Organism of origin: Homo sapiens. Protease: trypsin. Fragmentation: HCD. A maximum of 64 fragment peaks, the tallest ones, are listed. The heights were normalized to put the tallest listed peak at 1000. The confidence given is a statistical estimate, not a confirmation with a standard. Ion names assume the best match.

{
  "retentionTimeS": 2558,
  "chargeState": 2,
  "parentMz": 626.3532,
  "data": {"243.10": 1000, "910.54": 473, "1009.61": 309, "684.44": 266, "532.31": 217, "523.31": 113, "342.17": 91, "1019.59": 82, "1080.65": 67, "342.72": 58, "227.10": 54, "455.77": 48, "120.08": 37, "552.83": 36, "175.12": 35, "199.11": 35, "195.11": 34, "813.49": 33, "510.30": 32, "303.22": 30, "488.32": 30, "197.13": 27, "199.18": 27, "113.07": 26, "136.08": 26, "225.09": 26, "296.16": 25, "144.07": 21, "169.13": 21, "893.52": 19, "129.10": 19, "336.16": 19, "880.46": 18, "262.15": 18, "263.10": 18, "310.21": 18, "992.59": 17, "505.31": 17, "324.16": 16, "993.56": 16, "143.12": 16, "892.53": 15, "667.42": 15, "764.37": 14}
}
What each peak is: 175.12 = y1, 262.15 = y2, 488.32 = y4, 684.44 = y6, 342.72 = y6^2+, 813.49 = y7, 910.54 = y8, 455.77 = y8^2+, 1009.61 = y9, 505.31 = y9^2+, 1080.65 = y10, 243.10 = b2, 342.17 = b3, 667.42 = y6-NH3, 892.53 = y8-H2O, 893.52 = y8-NH3, 992.59 = y9-NH3, 532.31 = y10-NH3^2+, 225.09 = b2-H2O, 324.16 = b3-H2O, 144.07 = a1, 169.13 = VP-CO internal, 197.13 = VP internal, 199.11 = PE-CO internal, 227.10 = PE internal, 310.21 = PVL internal
Shortlist:
- (+42.01)-EAVPEPVLLSR, very high, 99%
Modified residues: acetylation on the N-terminus
Formula: C56H94N14O18
Calculated mass: 1250.6871 Da
Precursor mass error: +3.8 ppm
Matched intensity: 83%
From protein: Transforming growth factor beta-1 proprotein (TGFB1, P01137)
Residues: 142-152
Protein's organism: Homo sapiens
Measured neutral mass: 1250.692 Da